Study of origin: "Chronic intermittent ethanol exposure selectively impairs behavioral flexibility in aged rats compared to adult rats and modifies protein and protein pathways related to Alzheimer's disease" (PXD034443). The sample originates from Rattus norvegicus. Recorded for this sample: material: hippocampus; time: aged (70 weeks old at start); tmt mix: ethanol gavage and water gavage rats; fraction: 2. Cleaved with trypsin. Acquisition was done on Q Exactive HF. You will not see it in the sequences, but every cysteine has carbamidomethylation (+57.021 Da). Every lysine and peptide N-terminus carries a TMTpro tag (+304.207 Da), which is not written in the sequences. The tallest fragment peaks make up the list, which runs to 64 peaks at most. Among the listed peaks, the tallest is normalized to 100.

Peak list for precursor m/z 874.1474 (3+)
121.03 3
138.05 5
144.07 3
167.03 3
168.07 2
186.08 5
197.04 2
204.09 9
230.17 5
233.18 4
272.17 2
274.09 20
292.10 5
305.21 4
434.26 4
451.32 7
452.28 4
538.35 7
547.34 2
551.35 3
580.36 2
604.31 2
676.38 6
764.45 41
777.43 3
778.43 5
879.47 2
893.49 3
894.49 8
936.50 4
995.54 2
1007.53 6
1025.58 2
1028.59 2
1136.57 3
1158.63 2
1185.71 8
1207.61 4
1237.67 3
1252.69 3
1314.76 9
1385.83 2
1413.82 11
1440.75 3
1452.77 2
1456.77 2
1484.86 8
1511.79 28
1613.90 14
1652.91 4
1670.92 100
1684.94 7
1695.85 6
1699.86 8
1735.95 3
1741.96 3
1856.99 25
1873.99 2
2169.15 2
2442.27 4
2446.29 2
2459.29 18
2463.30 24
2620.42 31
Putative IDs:
  FVSKDEVAEAGDPESK (confident)
PTMs: only the fixed ones
Molecular formula: C97[13C]21H189N21[15N]6O38
Theoretical neutral mass: 2619.4213 Da
Bond coverage: 12 of 15
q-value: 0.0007
Matched peaks: intact tag (305.21); y1 (451.32); b1 (452.28); y2 (538.35); b2 (551.35); y9 2+ (604.31); y4 (764.45); y5 (879.47); y6 (936.50); y7 (1007.53); y8 (1136.57); b5 (1185.71); y9 (1207.61); b6 (1314.76); a7 (1385.83); b7 (1413.82); b8 (1484.86); b9 (1613.90); b10 (1684.94); b11 (1741.96); b12 (1856.99); y15 (2169.15); prec (2620.42)